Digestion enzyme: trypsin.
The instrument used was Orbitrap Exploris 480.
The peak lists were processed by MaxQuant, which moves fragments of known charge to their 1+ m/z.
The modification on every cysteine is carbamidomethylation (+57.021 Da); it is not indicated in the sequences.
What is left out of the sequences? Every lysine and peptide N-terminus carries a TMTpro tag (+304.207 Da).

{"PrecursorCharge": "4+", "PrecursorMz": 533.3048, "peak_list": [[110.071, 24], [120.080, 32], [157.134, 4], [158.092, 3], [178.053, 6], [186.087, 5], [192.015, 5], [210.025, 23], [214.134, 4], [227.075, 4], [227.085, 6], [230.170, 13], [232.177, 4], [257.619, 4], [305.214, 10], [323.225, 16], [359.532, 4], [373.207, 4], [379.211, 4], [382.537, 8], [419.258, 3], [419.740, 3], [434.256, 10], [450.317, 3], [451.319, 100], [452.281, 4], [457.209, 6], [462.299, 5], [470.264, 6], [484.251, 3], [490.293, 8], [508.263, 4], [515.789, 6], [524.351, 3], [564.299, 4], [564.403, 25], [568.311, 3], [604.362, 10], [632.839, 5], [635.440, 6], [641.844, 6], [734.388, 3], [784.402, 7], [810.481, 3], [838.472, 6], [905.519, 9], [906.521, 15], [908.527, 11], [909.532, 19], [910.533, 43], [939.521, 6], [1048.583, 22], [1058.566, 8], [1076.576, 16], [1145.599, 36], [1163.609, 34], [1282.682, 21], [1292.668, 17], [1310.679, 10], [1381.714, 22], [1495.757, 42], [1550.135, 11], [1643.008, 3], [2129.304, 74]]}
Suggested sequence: ELGPHTHSFANALK [99%]
Calculated monoisotopic mass: 2129.1879 Da; Bonds covered: 11 of 13; Observed mass: 2129.190 Da; Residues whose order the peaks leave open: L2-G3, P4-H5
Matched peaks:
110.071: imm(H)
120.080: imm(F)
158.092: int(AN-CO)
186.087: int(AN)
305.214: tag ion
359.532: b7^3
419.740: b5^2
434.256: b1
451.319: y1
470.264: b6^2
564.403: y2
604.362: b3
635.440: y3
810.481: a5
838.472: b5
939.521: b6
1048.583: a7
1058.566: b7-H2O
1076.576: b7
1145.599: b8-H2O
1163.609: b8
1282.682: a9
1292.668: b9-H2O
1310.679: b9
1381.714: b10
1495.757: b11